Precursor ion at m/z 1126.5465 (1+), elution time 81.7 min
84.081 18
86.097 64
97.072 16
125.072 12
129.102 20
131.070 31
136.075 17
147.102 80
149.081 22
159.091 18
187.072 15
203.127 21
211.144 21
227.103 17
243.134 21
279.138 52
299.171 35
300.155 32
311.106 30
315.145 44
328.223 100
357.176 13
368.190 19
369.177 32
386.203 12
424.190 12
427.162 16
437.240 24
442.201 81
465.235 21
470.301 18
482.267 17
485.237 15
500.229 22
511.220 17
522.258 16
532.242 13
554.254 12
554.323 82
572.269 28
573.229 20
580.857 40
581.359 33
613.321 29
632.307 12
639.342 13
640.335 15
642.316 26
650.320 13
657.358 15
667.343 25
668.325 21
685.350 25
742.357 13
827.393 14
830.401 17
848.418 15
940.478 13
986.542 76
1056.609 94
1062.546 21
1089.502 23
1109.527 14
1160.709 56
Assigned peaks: [(442.201, "y3"), (86.097, "L/I immonium"), (279.138, "y2"), (299.171, "IGQ internal"), (300.155, "b3"), (572.269, "b6"), (642.316, "y5"), (667.343, "b7-H2O"), (685.350, "b7"), (1062.546, "prec-CH4SO"), (668.325, "b7-NH3"), (136.075, "Y immonium"), (830.401, "b8-H2O"), (511.220, "SIYM(+15.99) internal"), (848.418, "b8"), (187.072, "b2"), (485.237, "b5"), (657.358, "a7"), (827.393, "y7"), (1109.527, "prec-NH3"), (357.176, "b4"), (940.478, "y8"), (386.203, "IGQS internal"), (424.190, "y3-H2O"), (554.254, "b6-H2O")]
Possible sequences:
1) GEIGQSIYM(+15.99)L 99%
From protein: Zinc finger and BTB domain-containing protein 24 (ZBTB24, O43167)
Protein positions: 70-79
Species: Homo sapiens
Neutral mass: 1125.539 Da

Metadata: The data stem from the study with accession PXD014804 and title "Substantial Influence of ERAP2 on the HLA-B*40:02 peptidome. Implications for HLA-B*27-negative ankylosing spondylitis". Taxon: Homo sapiens. Sample conditions: strain: HMy2.C1R transfected with HLA-B*40:02; material: B lymphoblastoid cells; extract: HLA class I-bound peptides (W6/32 immunoaffinity, acid elution). Data were acquired on peptides that had not been treated with a protease. Mass spectrometer Q Exactive, fragmentation HCD.